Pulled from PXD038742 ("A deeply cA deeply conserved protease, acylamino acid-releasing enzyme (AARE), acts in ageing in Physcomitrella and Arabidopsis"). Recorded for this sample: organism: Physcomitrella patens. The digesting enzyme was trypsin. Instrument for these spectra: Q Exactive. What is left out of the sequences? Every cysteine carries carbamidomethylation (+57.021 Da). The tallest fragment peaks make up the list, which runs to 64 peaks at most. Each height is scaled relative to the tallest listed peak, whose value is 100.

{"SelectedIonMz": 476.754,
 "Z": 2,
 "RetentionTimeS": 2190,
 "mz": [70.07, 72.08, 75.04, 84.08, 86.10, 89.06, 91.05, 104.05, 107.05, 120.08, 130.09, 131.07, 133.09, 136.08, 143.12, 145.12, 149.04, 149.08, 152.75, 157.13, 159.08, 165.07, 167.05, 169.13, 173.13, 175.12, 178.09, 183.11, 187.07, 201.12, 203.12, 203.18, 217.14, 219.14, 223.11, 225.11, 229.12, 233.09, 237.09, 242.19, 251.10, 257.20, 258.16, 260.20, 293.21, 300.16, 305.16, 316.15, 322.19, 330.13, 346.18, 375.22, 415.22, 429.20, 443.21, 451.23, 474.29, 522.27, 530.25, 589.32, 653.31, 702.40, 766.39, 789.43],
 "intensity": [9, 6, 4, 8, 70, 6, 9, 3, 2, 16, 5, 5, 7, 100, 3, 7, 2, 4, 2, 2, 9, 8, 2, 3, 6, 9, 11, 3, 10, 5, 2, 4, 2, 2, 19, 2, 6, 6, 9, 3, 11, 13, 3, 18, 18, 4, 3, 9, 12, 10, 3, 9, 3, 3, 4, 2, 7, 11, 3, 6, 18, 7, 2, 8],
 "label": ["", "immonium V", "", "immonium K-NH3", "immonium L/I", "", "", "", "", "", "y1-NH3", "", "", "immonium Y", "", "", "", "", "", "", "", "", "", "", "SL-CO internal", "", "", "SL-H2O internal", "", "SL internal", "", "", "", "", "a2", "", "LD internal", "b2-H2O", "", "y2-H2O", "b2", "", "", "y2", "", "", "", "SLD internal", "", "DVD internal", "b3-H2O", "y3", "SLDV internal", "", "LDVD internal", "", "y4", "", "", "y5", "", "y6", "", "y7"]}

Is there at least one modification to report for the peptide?
No.

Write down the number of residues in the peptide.
Length: 8 residues.

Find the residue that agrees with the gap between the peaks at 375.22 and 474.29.
The match is valine (V): gap 99.07, residue mass 99.07.

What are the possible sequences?
YSLDVDLK
Estimated probability: 0.99